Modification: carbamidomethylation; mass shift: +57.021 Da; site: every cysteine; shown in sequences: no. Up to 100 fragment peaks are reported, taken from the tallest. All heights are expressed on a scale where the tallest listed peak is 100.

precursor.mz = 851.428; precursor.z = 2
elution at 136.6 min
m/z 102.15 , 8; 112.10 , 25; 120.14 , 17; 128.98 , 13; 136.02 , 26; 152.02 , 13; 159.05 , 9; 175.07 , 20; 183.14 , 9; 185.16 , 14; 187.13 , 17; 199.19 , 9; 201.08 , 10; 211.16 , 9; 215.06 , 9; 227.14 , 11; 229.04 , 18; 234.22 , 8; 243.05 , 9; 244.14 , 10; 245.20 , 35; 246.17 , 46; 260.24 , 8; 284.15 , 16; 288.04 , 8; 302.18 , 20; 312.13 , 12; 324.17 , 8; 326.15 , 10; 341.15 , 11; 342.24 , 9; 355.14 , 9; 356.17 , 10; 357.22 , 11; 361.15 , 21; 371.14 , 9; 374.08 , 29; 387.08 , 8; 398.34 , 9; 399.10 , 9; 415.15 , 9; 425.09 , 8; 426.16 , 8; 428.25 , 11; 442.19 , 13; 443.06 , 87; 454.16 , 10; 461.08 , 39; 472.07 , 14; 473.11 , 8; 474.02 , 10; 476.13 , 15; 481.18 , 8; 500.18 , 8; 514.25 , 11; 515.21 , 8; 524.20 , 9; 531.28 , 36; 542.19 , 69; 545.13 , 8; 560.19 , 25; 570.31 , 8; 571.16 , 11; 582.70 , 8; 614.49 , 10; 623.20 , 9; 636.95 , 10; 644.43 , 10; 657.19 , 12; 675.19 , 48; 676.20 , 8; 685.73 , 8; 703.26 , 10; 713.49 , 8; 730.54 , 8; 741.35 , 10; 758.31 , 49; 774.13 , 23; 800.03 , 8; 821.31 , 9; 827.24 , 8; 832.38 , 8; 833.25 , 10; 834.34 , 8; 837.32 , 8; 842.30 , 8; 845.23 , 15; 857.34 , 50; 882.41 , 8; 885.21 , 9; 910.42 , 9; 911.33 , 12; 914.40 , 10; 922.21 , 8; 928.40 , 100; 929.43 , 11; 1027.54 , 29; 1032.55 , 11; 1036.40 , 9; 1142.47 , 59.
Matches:
- FN[Ammonia-loss]ESVDVAVNLGIDAR - 75%
Peak labels:
175.07 → y1
229.04 → y2-NH3
245.20 → b2
246.17 → y2
356.17 → b3-H2O
361.15 → y3
374.08 → b3
443.06 → b4-H2O
461.08 → b4
514.25 → y5-NH3 or y10(2+)
531.28 → y5
542.19 → b5-H2O
560.19 → b5
644.43 → y6
657.19 → b6-H2O
675.19 → b6
676.20 → b6+i
741.35 → y7-NH3
758.31 → y7
774.13 → b7
827.24 → b8-H2O
842.30 → precursor-H2O(2+)
845.23 → b8
857.34 → y8
910.42 → y9-H2O
928.40 → y9
929.43 → y9+i
1027.54 → y10
1142.47 → y11

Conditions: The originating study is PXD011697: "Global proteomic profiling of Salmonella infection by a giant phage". The sample was prepared from Salmonella phage SPN3US. Sample conditions: material: cells; medium: M9CA medium with glucose. The peptides result from digestion with trypsin. Spectra were acquired on Orbitrap Fusion Lumos. The fragment scans are low resolution (about ±0.5 m/z).